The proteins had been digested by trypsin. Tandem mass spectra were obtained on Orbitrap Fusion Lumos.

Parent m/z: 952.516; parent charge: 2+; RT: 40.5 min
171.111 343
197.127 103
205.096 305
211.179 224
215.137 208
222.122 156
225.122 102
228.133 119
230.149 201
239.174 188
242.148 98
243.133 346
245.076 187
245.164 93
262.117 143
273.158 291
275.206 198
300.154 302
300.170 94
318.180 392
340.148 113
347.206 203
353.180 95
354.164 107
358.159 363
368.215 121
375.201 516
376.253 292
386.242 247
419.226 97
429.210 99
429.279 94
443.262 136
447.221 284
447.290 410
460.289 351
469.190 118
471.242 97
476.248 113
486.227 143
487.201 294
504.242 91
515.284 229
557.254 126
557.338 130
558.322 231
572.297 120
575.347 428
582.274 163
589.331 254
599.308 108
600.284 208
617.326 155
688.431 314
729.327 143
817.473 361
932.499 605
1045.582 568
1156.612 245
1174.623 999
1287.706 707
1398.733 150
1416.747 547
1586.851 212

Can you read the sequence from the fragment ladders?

Precursor record: m/z 952.516 | charge 2+ | neutral mass 1903.017 Da.

From a start of water plus a proton (19.018), the y ions read from the C-terminal end:
y2 275.206: +256.188 = a mass that would fit K + K
y3 376.253: +101.047 = T
y4 447.290: +71.037 = A
y5 575.347: +128.057 = Q
y6 688.431: +113.084 = L/I
y7 817.473: +129.042 = E
y8 932.499: +115.026 = D
y9 1045.582: +113.083 = L/I
y10 1174.623: +129.041 = E
y11 1287.706: +113.083 = L/I
y12 1416.747: +129.041 = E
y14 1586.851: +170.104 = a gap that could be A + V, or G + L/I
MH+ - last y ion: 317.17 = an unresolved gap

b series, N-terminal end first, starting from the mass of a proton (1.007):
b2 171.111: +170.104 = a gap that could be A + V, or G + L/I
b3 318.180: +147.069 = F
b4 375.201: +57.021 = G
b6 617.326: +242.125 = a gap that could be E + L/I, or K + N

From b 375.201, y 1416.747 and the neutral mass: 113.08 = L/I

Result: [170.104 Da]FGLELELDELQAT[256.188 Da], incomplete where a mass is shown. L stands for leucine or isoleucine, which have the same mass.

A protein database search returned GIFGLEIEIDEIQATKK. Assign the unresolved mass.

- GI: calculated 170.106, observed 170.104
- KK: calculated 256.190, observed 256.188
Calculated mass 1903.030 Da; observed 1903.017 Da.

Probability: 99%
Peak assignments:
1174.62: y10
1287.71: y11
932.50: y8
1045.58: y9
1416.75: y12
375.20: b4
575.35: y5
447.29: y4
318.18: b3
358.16: internal EID
817.47: y7
243.13: internal LE
171.11: b2
688.43: y6
205.10: internal FG
300.15: internal GLE
487.20: internal EIDE
376.25: y3
447.22: internal FGLE
589.33: a6
1156.61: y10-H2O
558.32: y5-NH3
1586.85: y14
215.14: internal LE-CO
347.21: a4
230.15: internal TK
275.21: y2
245.08: internal DE
617.33: b6
1398.73: y12-H2O
557.34: y5-H2O
340.15: internal EID-H2O
225.12: internal LE-H2O
242.15: internal IQ
471.24: internal IEID
429.28: y4-H2O
300.17: b3-H2O